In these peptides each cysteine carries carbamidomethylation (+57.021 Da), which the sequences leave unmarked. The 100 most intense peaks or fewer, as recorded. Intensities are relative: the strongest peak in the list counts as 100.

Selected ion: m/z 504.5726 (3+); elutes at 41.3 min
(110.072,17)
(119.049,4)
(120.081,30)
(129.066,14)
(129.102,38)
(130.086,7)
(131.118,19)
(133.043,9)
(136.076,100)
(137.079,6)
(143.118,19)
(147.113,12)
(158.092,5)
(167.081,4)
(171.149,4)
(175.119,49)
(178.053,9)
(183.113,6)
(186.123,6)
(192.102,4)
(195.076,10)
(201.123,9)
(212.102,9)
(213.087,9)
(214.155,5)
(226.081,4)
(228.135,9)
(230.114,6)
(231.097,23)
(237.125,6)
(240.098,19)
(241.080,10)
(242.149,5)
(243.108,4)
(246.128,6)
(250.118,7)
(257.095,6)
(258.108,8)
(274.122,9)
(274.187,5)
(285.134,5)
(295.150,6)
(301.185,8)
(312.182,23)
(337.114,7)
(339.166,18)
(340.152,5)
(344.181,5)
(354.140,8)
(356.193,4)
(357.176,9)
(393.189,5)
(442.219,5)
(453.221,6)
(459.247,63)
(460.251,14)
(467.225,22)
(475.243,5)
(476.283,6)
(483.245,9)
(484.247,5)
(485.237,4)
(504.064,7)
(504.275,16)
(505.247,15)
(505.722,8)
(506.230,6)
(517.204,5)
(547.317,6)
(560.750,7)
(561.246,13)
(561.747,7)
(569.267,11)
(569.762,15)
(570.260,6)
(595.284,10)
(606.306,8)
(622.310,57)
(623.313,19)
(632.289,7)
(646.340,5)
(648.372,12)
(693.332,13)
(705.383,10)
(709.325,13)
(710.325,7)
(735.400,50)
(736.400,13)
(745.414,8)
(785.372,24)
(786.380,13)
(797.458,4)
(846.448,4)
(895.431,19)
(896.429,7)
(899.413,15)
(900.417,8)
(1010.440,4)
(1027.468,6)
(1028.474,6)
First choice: QEVQQNYYFHR
Assignment confidence: secure
Alternative assignments: none in contention
Elemental formula: C68H94N20O20
Precursor error: +0.4 ppm
Share of listed intensity explained: 53%
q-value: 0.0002
Source protein: Uncharacterized protein (GEV33_011200, A0A8J6HC23)
Measured neutral mass: 1510.696 Da
Fragment matches: 136.08 is imm Y, 459.25 is y3, 622.31 is y4, 175.12 is y1, 120.08 is imm F, 785.37 is y5, 312.18 is y2, 467.23 is b4-H2O, 240.10 is b2-H2O, 623.31 is y4 M+1, 339.17 is b3-H2O, 110.07 is imm H, 899.41 is y6, 569.76 is y8-NH3^2, 460.25 is y3 M+1, 786.38 is y5 M+1, 709.33 is b6-H2O, 241.08 is b2-NH3, 595.28 is b5-H2O, 228.14 is internal VQ, 357.18 is b3, 258.11 is b2, 900.42 is y6 M+1, 710.33 is b6-H2O M+1, 1027.47 is y7, 295.15 is y2-NH3, 230.11 is a2, 570.26 is y8-NH3^2 M+1, 137.08 is imm Y M+1, 1028.47 is y7 M+1, 285.13 is internal FH, 158.09 is y1-NH3, 393.19 is y5^2, 442.22 is y3-NH3, 340.15 is b3-NH3, 243.11 is internal QN, 356.19 is internal VQQ, 485.24 is b4, 1010.44 is y7-NH3

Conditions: This one is from Tenebrio molitor. Conditions of this sample: material: ovary; time: 1 days post-eclosion. Proteolysis was carried out with trypsin. Instrument used: Q Exactive HF. Fragmentation used: HCD.